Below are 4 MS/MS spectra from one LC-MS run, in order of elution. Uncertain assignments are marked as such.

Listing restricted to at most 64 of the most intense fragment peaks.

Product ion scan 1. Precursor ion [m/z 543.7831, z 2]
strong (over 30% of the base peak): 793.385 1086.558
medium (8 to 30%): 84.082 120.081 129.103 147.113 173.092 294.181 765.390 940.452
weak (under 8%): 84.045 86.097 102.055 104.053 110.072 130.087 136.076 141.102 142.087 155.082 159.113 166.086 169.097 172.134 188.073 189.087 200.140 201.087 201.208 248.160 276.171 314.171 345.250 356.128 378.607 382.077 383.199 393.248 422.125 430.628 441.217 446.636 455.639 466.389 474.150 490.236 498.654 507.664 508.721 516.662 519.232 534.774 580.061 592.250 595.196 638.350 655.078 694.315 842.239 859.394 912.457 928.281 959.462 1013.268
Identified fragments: y1+ +K (147.113); y2+ +F (294.181); y3+ +V (393.248); b6+ (694.315); b7+ +V (793.385); b8+ +F (940.452); y1-H2O+ (129.103); y1-NH3+ (130.087); y2-H2O+ (276.171); a7+ (765.390); a8+ (912.457); precursor-H2O++ (534.774); precursor+ (1086.558); imm E-H2O (84.045); imm K-NH3 (84.082); imm E (102.055); imm F (120.081); imm Y (136.076)
ID: SSYREAVFK
Match confidence: 0.70
Alternatives: n/a

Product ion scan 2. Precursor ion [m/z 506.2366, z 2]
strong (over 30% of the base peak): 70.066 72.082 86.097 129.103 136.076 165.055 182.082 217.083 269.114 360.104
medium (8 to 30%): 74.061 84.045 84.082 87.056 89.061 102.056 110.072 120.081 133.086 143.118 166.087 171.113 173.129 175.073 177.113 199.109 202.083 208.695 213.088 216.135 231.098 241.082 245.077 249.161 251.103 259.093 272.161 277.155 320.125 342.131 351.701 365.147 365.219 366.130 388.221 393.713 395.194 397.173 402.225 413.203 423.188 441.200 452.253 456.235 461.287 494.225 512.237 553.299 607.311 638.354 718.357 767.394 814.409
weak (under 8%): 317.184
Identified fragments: y1+ +F (166.087); y3+ +KA (365.219); y4+ +S (452.253); y5+ +T (553.299); y5++ (277.155); y7+ +DV (767.394); b2+ +DE (245.077); b3+ +D (360.104); a2+ (217.083); imm V (72.082); imm T (74.061); imm E-H2O (84.045); imm K-NH3 (84.082); imm E (102.056); imm F (120.081)
ID: DEDVTSKAF
Match confidence: 0.95
Alternatives: n/a

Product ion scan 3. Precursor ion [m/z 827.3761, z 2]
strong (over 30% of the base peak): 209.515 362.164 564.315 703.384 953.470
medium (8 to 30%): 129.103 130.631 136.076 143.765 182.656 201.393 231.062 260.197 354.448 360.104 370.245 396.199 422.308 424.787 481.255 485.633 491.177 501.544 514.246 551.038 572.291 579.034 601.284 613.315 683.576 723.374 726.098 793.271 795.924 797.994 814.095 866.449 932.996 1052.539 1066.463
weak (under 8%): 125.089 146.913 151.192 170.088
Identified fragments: y2+ +KI (260.197); y6+ (703.384); y7+ +Y (866.449); y8+ +S (953.470); y9+ +V (1052.539); b2+ +DD (231.062); b3+ +E (360.104); y3-H2O+ (370.245); internal PSMQK (572.291); imm Y (136.076)
ID: DDEGGQVSYPSMQKI
Match confidence: 0.99
Alternatives: n/a

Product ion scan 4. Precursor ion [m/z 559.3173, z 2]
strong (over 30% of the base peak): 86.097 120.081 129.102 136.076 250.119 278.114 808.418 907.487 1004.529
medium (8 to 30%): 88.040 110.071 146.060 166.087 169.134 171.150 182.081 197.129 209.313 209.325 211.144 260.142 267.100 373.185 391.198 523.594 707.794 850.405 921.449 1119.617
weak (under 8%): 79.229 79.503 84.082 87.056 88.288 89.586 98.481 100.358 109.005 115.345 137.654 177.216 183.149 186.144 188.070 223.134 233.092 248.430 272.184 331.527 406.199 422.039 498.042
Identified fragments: y1+ +Y (182.081); y6+ (808.418); y7+ +V (907.487); y8+ +P (1004.529); b2+ +LP (211.144); a2+ (183.149); imm L/I (86.097); imm Y (136.076)
ID: LPVEELRVY
Match confidence: 0.70
Alternatives: n/a

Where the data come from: Source species: Homo sapiens. Frozen tumor tissue homogenized in CHAPS lysis buffer; MHC I complexes immunoprecipitated with W6/32 antibody beads, acid-eluted, peptides desalted on C18 stage tips; label-free nanoLC-MS/MS (C18, positive mode) on Q Exactive HF or Orbitrap Exploris 480. Experimental condition: material: lung tumor tissue; clinical group: non-small cell lung carcinoma; extract: MHC class I immunoprecipitation (W6/32), eluted peptides. Protease digestion: not performed.